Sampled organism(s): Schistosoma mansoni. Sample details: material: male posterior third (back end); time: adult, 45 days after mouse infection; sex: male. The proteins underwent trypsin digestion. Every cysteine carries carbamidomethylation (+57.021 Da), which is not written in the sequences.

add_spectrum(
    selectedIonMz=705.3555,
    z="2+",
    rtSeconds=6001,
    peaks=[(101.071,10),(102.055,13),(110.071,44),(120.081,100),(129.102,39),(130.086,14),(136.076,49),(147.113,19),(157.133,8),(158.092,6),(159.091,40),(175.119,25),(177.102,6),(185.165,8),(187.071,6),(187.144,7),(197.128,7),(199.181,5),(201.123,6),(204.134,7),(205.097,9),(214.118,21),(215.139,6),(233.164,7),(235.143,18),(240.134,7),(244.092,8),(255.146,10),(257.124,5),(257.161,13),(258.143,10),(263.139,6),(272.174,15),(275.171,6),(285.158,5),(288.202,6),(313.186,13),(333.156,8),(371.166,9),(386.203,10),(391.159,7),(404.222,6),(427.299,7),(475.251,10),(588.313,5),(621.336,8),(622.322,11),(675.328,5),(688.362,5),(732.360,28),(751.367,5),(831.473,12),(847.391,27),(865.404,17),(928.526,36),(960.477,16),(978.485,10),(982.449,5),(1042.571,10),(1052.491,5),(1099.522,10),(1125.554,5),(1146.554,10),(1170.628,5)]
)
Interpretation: VGGAFINEFAEQK
Posterior probability: 0.99
Competing matches: nothing close
Molecular formula: C64H96N16O20
Mass error: -1.6 ppm
Backbone bonds with an ion: 9 of 12
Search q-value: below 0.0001
Neutral mass: 1408.696 Da
Order not shown by the fragments: V1-G3, A10-E11
Assignments: 147.113: y1, 275.171: y2, 475.251: y4, 622.322: y5, 751.367: y6, 865.404: y7, 978.485: y8, 1125.554: y9, 214.118: b3, 285.158: b4, 130.086: y1-NH3, 257.161: y2-H2O, 258.143: y2-NH3, 386.203: y3-H2O, 847.391: y7-H2O, 960.477: y8-H2O, 129.102: a2, 333.156: internal-GGAF, 391.159: internal-NEF, 101.071: immonium Q, 102.055: immonium E, 120.081: immonium F
Looks chimeric with: FGEESPYHQNPPLSVYPR (3+, m/z 706.34): 175.119: y1, 205.097: b2, 621.336: y5, 831.473: y7, 928.526: y8, 1042.571: y9, 1170.628: y10